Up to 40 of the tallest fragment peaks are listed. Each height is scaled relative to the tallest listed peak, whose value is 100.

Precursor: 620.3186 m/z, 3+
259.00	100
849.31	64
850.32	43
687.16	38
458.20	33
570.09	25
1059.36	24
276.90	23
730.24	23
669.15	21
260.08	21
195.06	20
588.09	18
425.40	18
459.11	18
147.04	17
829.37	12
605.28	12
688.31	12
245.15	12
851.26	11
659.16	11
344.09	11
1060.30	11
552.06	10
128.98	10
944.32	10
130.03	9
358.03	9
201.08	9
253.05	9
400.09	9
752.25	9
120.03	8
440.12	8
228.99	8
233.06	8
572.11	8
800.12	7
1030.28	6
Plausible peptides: {"HDFSTVLDDVDELLLK": "99%"}
Mods: none
Chemical formula: C83H131N19O29
Mass error: -1.1 ppm
Cleavages seen: 9 of 15
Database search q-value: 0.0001
Taxon: Drosophila melanogaster
Precursor neutral mass: 1857.934 Da
Order not fixed by the main ion series: H1-D2, S4-T5, V10-L14
Peaks accounted for: y1 = 147.04; y2 = 260.08; y7 = 829.37; y8 = 944.32; y9 = 1059.36; b2 = 253.05; b3 = 400.09; b5 = 588.09; b6++ = 344.09; b8++ = 458.20; b9 = 1030.28; y1-H2O = 128.98; b5-H2O = 570.09; b6-H2O = 669.15; a6 = 659.16; b6 or b12++ = 687.16; y6 or y13++ = 730.24; immonium F = 120.03; y9 M+1 = 1060.30

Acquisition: Organisms in this study: Drosophila melanogaster and Homo sapiens. Recorded for this sample: strain: S2. Proteins were digested with trypsin. Source instrument: Orbitrap Fusion. Fragment masses are of low resolution, good to about 0.5 m/z.